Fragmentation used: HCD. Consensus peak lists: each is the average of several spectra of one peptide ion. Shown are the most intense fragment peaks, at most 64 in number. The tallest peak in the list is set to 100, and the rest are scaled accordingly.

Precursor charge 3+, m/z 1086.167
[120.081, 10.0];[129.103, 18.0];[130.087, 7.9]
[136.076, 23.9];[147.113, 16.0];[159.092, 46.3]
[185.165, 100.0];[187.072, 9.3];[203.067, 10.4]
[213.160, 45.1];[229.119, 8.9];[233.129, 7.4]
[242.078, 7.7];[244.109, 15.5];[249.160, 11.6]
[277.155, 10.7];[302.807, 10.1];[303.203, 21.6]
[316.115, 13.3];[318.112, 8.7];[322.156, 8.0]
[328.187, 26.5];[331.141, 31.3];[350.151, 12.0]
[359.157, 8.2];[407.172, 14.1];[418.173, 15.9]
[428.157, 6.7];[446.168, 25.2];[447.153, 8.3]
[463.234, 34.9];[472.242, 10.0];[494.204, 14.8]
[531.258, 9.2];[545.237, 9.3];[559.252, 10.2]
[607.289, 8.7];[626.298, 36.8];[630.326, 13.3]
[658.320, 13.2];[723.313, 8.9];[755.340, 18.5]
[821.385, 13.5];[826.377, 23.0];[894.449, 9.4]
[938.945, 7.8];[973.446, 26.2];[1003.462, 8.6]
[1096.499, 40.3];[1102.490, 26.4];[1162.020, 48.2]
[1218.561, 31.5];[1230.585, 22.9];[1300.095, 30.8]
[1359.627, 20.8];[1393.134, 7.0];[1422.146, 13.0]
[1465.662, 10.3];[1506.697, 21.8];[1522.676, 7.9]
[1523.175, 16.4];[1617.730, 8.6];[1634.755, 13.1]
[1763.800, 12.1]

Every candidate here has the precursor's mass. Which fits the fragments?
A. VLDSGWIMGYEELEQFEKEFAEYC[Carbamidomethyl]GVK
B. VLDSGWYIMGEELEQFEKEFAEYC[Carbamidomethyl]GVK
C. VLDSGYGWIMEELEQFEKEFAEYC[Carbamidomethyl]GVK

Option B: VLDSGWYIMGEELEQFEKEFAEYC[Carbamidomethyl]GVK.

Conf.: 0.99
Marked peaks: 120.081 -> imm. F | 129.103 -> y1-H2O | 130.087 -> y1-NH3 | 136.076 -> imm. Y | 147.113 -> y1 | 159.092 -> imm. W | 185.165 -> a2 | 187.072 -> int(GE) | 203.067 -> int(DS) | 213.160 -> b2 | 229.119 -> int(LD) | 244.109 -> int(GW) | 249.160 -> int(YI-CO) | 277.155 -> int(YI) | 303.203 -> y3 | 316.115 -> int(GEE) | 318.112 -> int(MGE) | 322.156 -> int(WY-CO) | 328.187 -> b3 | 331.141 -> int(SGW) | 350.151 -> int(WY) | 407.172 -> int(GWY) | 446.168 -> int(DSGW) | 447.153 -> int(MGEE) | 463.234 -> y4 | 472.242 -> b5 | 494.204 -> int(SGWY) | 607.289 -> y10-NH3 2+ | 626.298 -> y5 | 630.326 -> a6 | 658.320 -> b6 | 755.340 -> y6 | 821.385 -> b7 | 826.377 -> y7 | 938.945 -> y15 2+ | 973.446 -> y8 | 1003.462 -> y16 2+ | 1096.499 -> y18 2+ | 1102.490 -> y9 | 1162.020 -> y19 2+ | 1218.561 -> y20 2+ | 1230.585 -> y10 | 1300.095 -> y21 2+ | 1359.627 -> y11 | 1393.134 -> y22 2+ | 1506.697 -> y12 | 1522.676 -> y25 2+ | 1523.175 -> y25 2+ isotope | 1617.730 -> y13-NH3 | 1634.755 -> y13 | 1763.800 -> y14